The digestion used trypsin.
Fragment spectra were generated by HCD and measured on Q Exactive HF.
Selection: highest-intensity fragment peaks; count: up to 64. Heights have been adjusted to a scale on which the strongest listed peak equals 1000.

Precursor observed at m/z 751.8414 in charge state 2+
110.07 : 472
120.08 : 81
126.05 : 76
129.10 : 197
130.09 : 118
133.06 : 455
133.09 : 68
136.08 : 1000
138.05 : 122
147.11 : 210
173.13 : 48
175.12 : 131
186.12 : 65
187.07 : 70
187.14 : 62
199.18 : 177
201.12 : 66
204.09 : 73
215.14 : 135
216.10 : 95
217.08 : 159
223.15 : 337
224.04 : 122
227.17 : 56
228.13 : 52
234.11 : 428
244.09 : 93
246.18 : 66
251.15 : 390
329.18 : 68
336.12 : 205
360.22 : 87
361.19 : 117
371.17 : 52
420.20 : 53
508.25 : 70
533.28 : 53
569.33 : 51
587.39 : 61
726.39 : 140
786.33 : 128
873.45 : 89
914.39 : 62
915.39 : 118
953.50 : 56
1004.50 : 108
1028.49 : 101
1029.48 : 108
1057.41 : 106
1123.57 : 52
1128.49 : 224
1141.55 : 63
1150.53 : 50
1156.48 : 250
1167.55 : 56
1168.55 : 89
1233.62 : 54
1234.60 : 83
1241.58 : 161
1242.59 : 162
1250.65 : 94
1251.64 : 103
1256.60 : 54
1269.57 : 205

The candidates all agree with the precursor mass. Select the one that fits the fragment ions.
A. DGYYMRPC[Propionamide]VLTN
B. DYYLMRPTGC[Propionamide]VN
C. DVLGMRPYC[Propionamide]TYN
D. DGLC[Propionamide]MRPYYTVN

A fits best.

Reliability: 0.99
Annotation: 136.08 is imm Y; 133.06 is y1; 234.11 is y2; 1156.48 is b9; 1128.49 is a9; 336.12 is b3; 1269.57 is b10; 1242.59 is a10 13C; 1241.58 is a10; 217.08 is y2-NH3; 786.33 is b6; 1004.50 is y8; 1057.41 is b8; 216.10 is y2-H2O; 873.45 is y7; 329.18 is y3-H2O; 1167.55 is y9; 371.17 is PC[Propionamide]V internal; 1150.53 is y9-NH3